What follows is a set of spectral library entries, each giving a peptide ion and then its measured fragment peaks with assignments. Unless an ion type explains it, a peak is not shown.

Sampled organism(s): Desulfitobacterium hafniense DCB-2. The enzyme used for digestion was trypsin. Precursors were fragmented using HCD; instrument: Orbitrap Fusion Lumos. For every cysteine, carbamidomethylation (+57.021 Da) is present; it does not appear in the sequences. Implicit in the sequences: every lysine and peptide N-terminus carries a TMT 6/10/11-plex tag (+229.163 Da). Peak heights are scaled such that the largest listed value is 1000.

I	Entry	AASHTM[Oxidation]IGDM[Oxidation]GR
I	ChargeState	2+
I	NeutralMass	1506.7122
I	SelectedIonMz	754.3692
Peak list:
<peak mz="110.072" i="71"/> <Imm-H>
<peak mz="158.093" i="123"/> <y1-NH3>
<peak mz="175.120" i="209"/> <y1>
<peak mz="230.172" i="445"/> <intact tag>
<peak mz="232.142" i="187"/> <y2>
<peak mz="273.214" i="250"/> <a1>
<peak mz="301.209" i="411"/> <b1>
<peak mz="315.179" i="1000"/> <y3-CH4SO>
<peak mz="344.252" i="124"/> <a2>
<peak mz="372.247" i="323"/> <b2>
<peak mz="379.178" i="194"/> <y3>
<peak mz="431.285" i="182"/> <a3>
<peak mz="459.280" i="385"/> <b3>
<peak mz="487.228" i="79"/> <y5-CH4SO>
<peak mz="568.344" i="342"/> <a4>
<peak mz="578.328" i="71"/> <b4-H2O>
<peak mz="596.339" i="328"/> <b4>
<peak mz="600.313" i="98"/> <y6-CH4SO>
<peak mz="669.392" i="178"/> <a5>
<peak mz="697.387" i="265"/> <b5>
<peak mz="722.368" i="848"/> <p-CH4SO++>
<peak mz="780.425" i="214"/> <b6-CH4SO>
<peak mz="893.510" i="135"/> <b7-CH4SO>
<peak mz="950.531" i="76"/> <b8-CH4SO>
<peak mz="1065.558" i="540"/> <b9-CH4SO>
Confidence: 99%

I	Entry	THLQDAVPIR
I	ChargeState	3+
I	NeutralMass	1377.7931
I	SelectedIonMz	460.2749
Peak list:
<peak mz="101.072" i="55"/> <Imm-Q>
<peak mz="110.072" i="98"/> <Imm-H>
<peak mz="158.094" i="36"/> <y1-NH3>
<peak mz="175.120" i="291"/> <y1>
<peak mz="183.151" i="152"/> <PI-CO internal>
<peak mz="193.133" i="35"/> <y3++>
<peak mz="211.146" i="88"/> <PI internal>
<peak mz="230.172" i="93"/> <intact tag>
<peak mz="234.644" i="137"/> <b2++>
<peak mz="242.152" i="23"/> <LQ internal>
<peak mz="244.095" i="60"/> <QD internal>
<peak mz="271.179" i="64"/> <y2-NH3>
<peak mz="288.206" i="39"/> <y2>
<peak mz="291.187" i="34"/> <b3++>
<peak mz="303.226" i="70"/> <a1>
<peak mz="315.133" i="55"/> <QDA internal>
<peak mz="331.221" i="322"/> <b1>
<peak mz="355.217" i="86"/> <b4++>
<peak mz="357.180" i="27"/> <LQD internal>
<peak mz="367.249" i="27"/> <y3-H2O>
<peak mz="368.233" i="343"/> <y3-NH3>
<peak mz="385.259" i="478"/> <y3>
<peak mz="390.725" i="30"/> <y7-H2O++>
<peak mz="404.218" i="93"/> <b5-NH3++>
<peak mz="412.731" i="326"/> <b5++>
<peak mz="439.737" i="19"/> <b6-NH3++>
<peak mz="440.286" i="248"/> <a2>
<peak mz="448.250" i="67"/> <b6++>
<peak mz="450.271" i="109"/> <b2-H2O>
<peak mz="467.301" i="23"/> <y4-NH3>
<peak mz="468.281" i="1000"/> <b2>
<peak mz="484.329" i="112"/> <y4>
<peak mz="553.372" i="62"/> <a3>
<peak mz="555.366" i="380"/> <y5>
<peak mz="581.367" i="182"/> <b3>
<peak mz="670.394" i="297"/> <y6>
<peak mz="780.443" i="23"/> <y7-H2O>
<peak mz="781.428" i="135"/> <y7-NH3>
<peak mz="798.454" i="152"/> <y7>
<peak mz="824.454" i="44"/> <b5>
<peak mz="895.493" i="17"/> <b6>
<peak mz="911.539" i="26"/> <y8>
Confidence: 99%

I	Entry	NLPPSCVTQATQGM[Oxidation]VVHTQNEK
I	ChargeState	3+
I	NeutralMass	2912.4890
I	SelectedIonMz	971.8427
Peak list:
<peak mz="110.072" i="193"/> <Imm-H>
<peak mz="133.044" i="58"/> <Imm-C(cam)>
<peak mz="230.115" i="126"/> <TQ internal>
<peak mz="230.172" i="417"/> <intact tag>
<peak mz="237.136" i="66"/> <VH internal>
<peak mz="239.115" i="88"/> <HT internal>
<peak mz="344.216" i="865"/> <b1>
<peak mz="376.279" i="182"/> <y1>
<peak mz="395.230" i="162"/> <LPPS internal>
<peak mz="429.306" i="390"/> <a2>
<peak mz="442.178" i="97"/> <PPSC internal>
<peak mz="457.301" i="1000"/> <b2>
<peak mz="493.271" i="82"/> <y6++>
<peak mz="505.322" i="99"/> <y2>
<peak mz="541.247" i="112"/> <PPSCV internal>
<peak mz="554.355" i="151"/> <b3>
<peak mz="619.366" i="263"/> <y3>
<peak mz="642.295" i="111"/> <PPSCVT internal>
<peak mz="720.432" i="82"/> <b5-H2O>
<peak mz="729.415" i="90"/> <y4-H2O>
<peak mz="738.440" i="141"/> <b5>
<peak mz="747.425" i="269"/> <y4>
<peak mz="831.450" i="65"/> <y5-NH3>
<peak mz="848.474" i="701"/> <y5>
<peak mz="898.472" i="413"/> <b6>
<peak mz="967.520" i="111"/> <y6-H2O>
<peak mz="968.509" i="68"/> <y6-NH3>
<peak mz="985.532" i="722"/> <y6>
<peak mz="997.541" i="195"/> <b7>
<peak mz="1084.601" i="346"/> <y7>
<peak mz="1098.590" i="184"/> <b8>
<peak mz="1183.671" i="106"/> <y8>
<peak mz="1226.646" i="161"/> <b9>
<peak mz="1297.685" i="155"/> <b10>
<peak mz="1323.730" i="140"/> <y10-CH4SO>
<peak mz="1398.732" i="93"/> <b11>
<peak mz="1552.837" i="90"/> <y12-CH4SO>
Confidence: 99%

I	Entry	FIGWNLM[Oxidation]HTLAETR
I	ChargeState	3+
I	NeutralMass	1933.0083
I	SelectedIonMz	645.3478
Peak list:
<peak mz="110.072" i="590"/> <Imm-H>
<peak mz="158.094" i="95"/> <y1-NH3>
<peak mz="159.093" i="407"/> <Imm-W>
<peak mz="175.120" i="212"/> <y1>
<peak mz="187.145" i="112"/> <TL-CO internal>
<peak mz="215.140" i="112"/> <TL internal>
<peak mz="230.171" i="344"/> <intact tag>
<peak mz="276.169" i="534"/> <y2>
<peak mz="377.242" i="291"/> <b1>
<peak mz="405.219" i="249"/> <y7-H2O++>
<peak mz="476.250" i="237"/> <y4>
<peak mz="490.327" i="236"/> <b2>
<peak mz="547.348" i="660"/> <b3>
<peak mz="589.334" i="393"/> <y5>
<peak mz="690.382" i="597"/> <y6>
<peak mz="705.431" i="200"/> <a4>
<peak mz="733.431" i="294"/> <b4>
<peak mz="809.433" i="172"/> <y7-H2O>
<peak mz="819.478" i="179"/> <a5>
<peak mz="827.442" i="504"/> <y7>
<peak mz="847.471" i="1000"/> <b5>
<peak mz="910.479" i="340"/> <y8-CH4SO>
<peak mz="960.558" i="303"/> <b6>
<peak mz="1107.597" i="138"/> <b7>
Confidence: 99%

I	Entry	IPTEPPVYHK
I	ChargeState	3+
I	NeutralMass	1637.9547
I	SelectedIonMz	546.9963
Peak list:
<peak mz="102.055" i="46"/> <Imm-E>
<peak mz="110.072" i="119"/> <Imm-H>
<peak mz="136.076" i="127"/> <Imm-Y>
<peak mz="167.119" i="20"/> <PP-CO internal>
<peak mz="169.134" i="74"/> <PV-CO internal>
<peak mz="171.114" i="16"/> <PT-CO internal>
<peak mz="181.098" i="32"/> <PT-H2O internal>
<peak mz="195.114" i="27"/> <PP internal>
<peak mz="197.129" i="51"/> <PV internal>
<peak mz="199.109" i="24"/> <PT internal>
<peak mz="227.104" i="20"/> <EP internal>
<peak mz="230.171" i="402"/> <intact tag>
<peak mz="257.173" i="242"/> <y2++>
<peak mz="273.136" i="26"/> <YH-CO internal>
<peak mz="294.183" i="89"/> <PPV internal>
<peak mz="301.131" i="49"/> <YH internal>
<peak mz="310.142" i="30"/> <PTE-H2O internal>
<peak mz="315.261" i="165"/> <a1>
<peak mz="328.152" i="28"/> <PTE internal>
<peak mz="338.705" i="93"/> <y3++>
<peak mz="343.257" i="456"/> <b1>
<peak mz="360.194" i="16"/> <PVY internal>
<peak mz="376.278" i="448"/> <y1>
<peak mz="388.240" i="20"/> <y4++>
<peak mz="425.206" i="17"/> <PTEP internal>
<peak mz="436.766" i="108"/> <y5++>
<peak mz="457.247" i="37"/> <PPVY internal>
<peak mz="485.293" i="214"/> <y6++>
<peak mz="495.327" i="15"/> <y2-H2O>
<peak mz="513.338" i="477"/> <y2>
<peak mz="523.348" i="119"/> <b3-H2O>
<peak mz="541.359" i="131"/> <b3>
<peak mz="642.407" i="150"/> <a4>
<peak mz="652.391" i="44"/> <b4-H2O>
<peak mz="670.402" i="1000"/> <b4>
<peak mz="676.403" i="369"/> <y3>
<peak mz="767.455" i="48"/> <b5>
<peak mz="775.471" i="108"/> <y4>
<peak mz="872.525" i="173"/> <y5>
<peak mz="935.582" i="34"/> <a7>
<peak mz="963.577" i="62"/> <b7>
<peak mz="969.578" i="47"/> <y6>
<peak mz="1126.642" i="17"/> <b8>
<peak mz="1127.644" i="19"/> <b8 iso1>
Confidence: 99%